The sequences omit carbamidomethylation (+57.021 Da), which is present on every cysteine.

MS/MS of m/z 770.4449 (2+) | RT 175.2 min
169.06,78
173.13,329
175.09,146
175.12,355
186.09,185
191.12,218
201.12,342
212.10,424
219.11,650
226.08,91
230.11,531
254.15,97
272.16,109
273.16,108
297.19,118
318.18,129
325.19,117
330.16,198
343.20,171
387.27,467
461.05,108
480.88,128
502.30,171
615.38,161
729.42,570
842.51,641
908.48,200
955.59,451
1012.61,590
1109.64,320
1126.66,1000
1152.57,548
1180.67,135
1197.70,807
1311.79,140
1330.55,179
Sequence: AASLANGLLNIDLVR
Estimated confidence: 0.99
Precursor mass error: -1.8 ppm
Bonds covered: 11 of 14
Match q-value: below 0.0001
Organism: Pseudomonas aeruginosa
Assigned peaks: 175.12 -> y1; 387.27 -> y3; 502.30 -> y4; 615.38 -> y5; 729.42 -> y6; 842.51 -> y7; 955.59 -> y8; 1012.61 -> y9; 1126.66 -> y10; 1197.70 -> y11; 230.11 -> b3; 343.20 -> b4; 1109.64 -> y10-NH3; 1180.67 -> y11-NH3; 212.10 -> b3-H2O; 325.19 -> b4-H2O; 908.48 -> b10-NH3; 173.13 -> SL-CO internal; 186.09 -> AN internal; 201.12 -> SL internal; 254.15 -> ASL-H2O internal; 272.16 -> ASL internal

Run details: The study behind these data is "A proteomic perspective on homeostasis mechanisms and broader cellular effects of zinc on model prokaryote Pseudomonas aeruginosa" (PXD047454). Derived from Pseudomonas aeruginosa PAO1. Experimental condition: material: cells; medium: M9 minimal medium; time: 16 h (mid-log phase). Protein digestion was performed with trypsin. Instrument | Q Exactive.